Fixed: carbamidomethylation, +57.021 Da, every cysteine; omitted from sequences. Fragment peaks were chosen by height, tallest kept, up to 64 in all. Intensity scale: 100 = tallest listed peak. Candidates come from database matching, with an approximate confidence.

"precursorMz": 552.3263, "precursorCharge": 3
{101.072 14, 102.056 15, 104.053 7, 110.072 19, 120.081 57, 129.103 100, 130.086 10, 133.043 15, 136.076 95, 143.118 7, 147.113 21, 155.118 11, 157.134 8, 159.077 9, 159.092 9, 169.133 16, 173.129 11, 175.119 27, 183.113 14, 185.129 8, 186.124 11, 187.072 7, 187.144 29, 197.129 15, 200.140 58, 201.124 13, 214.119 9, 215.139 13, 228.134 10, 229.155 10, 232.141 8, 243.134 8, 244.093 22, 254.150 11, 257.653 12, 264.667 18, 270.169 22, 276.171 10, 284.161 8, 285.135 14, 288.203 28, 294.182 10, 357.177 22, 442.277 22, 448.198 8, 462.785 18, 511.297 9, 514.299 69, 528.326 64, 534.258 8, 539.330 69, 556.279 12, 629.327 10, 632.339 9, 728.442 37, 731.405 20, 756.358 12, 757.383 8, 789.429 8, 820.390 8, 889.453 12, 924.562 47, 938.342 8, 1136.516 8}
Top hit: FKNEIVPVSIPQKR (very likely, 90%)
Mods: none
Bond coverage: 6 of 13
Protein match: acetyl-CoA C-acetyltransferase (LOC116304251, A0A6P8IS66)
Position in protein: 224-237
Measured neutral mass: 1653.957 Da
Peak labels: imm(Q) at 101.072, imm(E) at 102.056, imm(F) at 120.081, y(1) at 175.119, y(4) 2+ at 264.667, b(2) at 276.171, int(PVS) at 284.161, int(NEI) at 357.177, y(8) 2+ at 462.785, y(4)-NH3 at 511.297, y(4) at 528.326, b(5) at 632.339, y(6) at 728.442, b(6) at 731.405, y(8) at 924.562

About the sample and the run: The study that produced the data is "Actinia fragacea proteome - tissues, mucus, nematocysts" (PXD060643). The specimen is from Actinia fragacea. The sample: extract: SDT buffer protein extract, trypsin digest. Enzymatic digestion was performed using trypsin. MS/MS on Q Exactive HF, fragmentation by HCD.